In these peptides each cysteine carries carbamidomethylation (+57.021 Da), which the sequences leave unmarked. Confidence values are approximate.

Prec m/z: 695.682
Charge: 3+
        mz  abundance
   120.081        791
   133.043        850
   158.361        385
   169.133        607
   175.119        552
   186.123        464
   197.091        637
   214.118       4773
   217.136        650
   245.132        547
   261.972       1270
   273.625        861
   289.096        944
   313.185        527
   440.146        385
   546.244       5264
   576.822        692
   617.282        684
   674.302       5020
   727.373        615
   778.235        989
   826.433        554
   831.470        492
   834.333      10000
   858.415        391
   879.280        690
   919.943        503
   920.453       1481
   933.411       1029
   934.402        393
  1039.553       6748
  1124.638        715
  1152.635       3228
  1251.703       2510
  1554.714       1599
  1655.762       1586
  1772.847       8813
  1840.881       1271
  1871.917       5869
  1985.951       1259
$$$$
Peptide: VNVGGDRLLDIVCGAPNCR - very strong, 99%
Monoisotopic mass: 2084.0255 Da | Intensity explained: 79% | Neutral mass: 2084.024 Da
Peak assignments: 133.043 (C(cam) immonium), 175.119 (y1), 186.123 (a2), 197.091 (b2-NH3), 214.118 (b2), 273.625 (y4²⁺), 289.096 (int. CGA), 313.185 (b3), 546.244 (y4), 576.822 (b11²⁺), 617.282 (y5), 674.302 (y6), 834.333 (y7), 858.415 (y15²⁺), 1039.553 (b10), 1124.638 (a11), 1152.635 (b11), 1251.703 (b12), 1772.847 (y16), 1871.917 (y17), 1985.951 (y18)

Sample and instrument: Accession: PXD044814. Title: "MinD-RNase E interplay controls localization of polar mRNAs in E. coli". The biological material was derived from Escherichia coli. Conditions of this sample: strain: chi1488 (minicell-producing); material: minicells (cell poles); extract: anti-GFP pull-down of MS2-GFP-bound RNA, on-bead tryptic digest. Proteins were cut into peptides with trypsin. Instrument: Q Exactive Plus. Peaks come from MaxQuant's processed lists, in which most multiply charged fragments are given as 1+.